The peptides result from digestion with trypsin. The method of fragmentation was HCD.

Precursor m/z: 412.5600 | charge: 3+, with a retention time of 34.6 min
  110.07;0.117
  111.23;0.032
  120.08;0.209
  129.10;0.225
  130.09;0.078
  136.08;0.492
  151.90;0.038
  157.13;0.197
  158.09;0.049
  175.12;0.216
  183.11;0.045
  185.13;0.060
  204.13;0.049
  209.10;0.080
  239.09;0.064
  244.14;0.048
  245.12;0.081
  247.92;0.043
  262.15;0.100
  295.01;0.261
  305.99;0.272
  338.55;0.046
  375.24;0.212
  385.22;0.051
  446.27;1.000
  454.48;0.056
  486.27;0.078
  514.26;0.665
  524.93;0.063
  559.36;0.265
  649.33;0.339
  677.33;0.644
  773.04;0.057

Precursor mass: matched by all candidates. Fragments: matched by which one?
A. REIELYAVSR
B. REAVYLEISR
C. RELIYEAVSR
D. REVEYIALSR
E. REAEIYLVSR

REVEYIALSR, candidate D. Totals of matched b and y ions: 2 for A, 3 for B, 2 for C, 8 for D and 2 for E.

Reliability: 90%
Identified fragments: 136.08 immonium Y | 157.13 internal IA-CO | 158.09 y1-NH3+ | 175.12 y1+ | 185.13 internal IA | 244.14 y2-H2O+ | 245.12 y2-NH3+ | 262.15 y2+ | 375.24 y3+ | 385.22 b3+ | 446.27 y4+ | 486.27 a4+ | 514.26 b4+ | 559.36 y5+ | 649.33 a5+ | 677.33 b5+